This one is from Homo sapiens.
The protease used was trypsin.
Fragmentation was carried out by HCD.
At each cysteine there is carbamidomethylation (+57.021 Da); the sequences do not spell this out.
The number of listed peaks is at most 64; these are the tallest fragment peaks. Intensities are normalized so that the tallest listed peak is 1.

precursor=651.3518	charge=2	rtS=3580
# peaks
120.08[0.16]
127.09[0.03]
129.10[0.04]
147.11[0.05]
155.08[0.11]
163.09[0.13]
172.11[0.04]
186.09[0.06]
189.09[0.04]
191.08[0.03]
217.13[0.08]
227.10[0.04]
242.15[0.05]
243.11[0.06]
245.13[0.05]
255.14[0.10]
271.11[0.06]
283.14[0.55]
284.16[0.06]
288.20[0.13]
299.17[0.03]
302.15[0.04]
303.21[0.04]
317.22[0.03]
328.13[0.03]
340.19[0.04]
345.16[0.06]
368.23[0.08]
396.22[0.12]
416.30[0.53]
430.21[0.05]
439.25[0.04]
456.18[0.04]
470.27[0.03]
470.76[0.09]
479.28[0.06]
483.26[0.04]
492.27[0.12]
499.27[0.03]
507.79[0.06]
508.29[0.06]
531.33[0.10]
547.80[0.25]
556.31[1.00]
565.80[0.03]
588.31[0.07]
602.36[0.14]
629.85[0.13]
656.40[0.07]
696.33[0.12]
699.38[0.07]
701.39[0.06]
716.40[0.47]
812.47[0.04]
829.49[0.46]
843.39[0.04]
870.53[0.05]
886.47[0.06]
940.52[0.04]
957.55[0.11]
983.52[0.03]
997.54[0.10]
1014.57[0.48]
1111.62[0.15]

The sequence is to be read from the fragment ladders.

At charge 2+, a precursor m/z of 651.3518 gives a neutral mass of 1300.689 Da.

Start at 19.018 (water plus a proton) and follow the y series from the C-terminus:
y1 147.11: +128.09 = K
y2 303.21: +156.10 = R
y3 416.30: +113.09 = L/I
y4 531.33: +115.03 = D
y5 602.36: +71.03 = A
y6 716.40: +114.04 = N
y7 829.49: +113.09 = L/I
y8 957.55: +128.06 = Q
y9 1014.57: +57.02 = G
y10 1111.62: +97.05 = P
From the final y ion to the whole peptide (MH+): 190.08 = F with the terminal +43.01

b series | from N-terminus | start H+ (1.007):
b1 191.08: +190.07 = F with the terminal +43.01
b3 345.16: +154.08 = a gap (could be G + P, in either order)

Peptide matched to the spectrum: [+43.0058]-FPGQLNADLRK, computed mass 1300.689 Da. The steps do not tell L from I, so the letters chosen there are not shown by the ladders.

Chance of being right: 99%
Assigned peaks:
120.08  imm. F
127.09  internal PG-CO
129.10  y1-H2O
147.11  y1
155.08  internal PG
163.09  a1
186.09  internal GQ
191.08  b1
242.15  internal QL
283.14  internal PGQ
299.17  internal GQL
303.21  y2
345.16  b3
396.22  internal PGQL
416.30  y3
456.18  b4-NH3
470.27  y8-H2O^2+
470.76  y8-NH3^2+
479.28  y8^2+
499.27  y9-NH3^2+
507.79  y9^2+
508.29  y9^2+ M+1
531.33  y4
547.80  y10-NH3^2+
556.31  y10^2+
602.36  y5
699.38  y6-NH3
716.40  y6
812.47  y7-NH3
829.49  y7
940.52  y8-NH3
957.55  y8
997.54  y9-NH3
1014.57  y9
1111.62  y10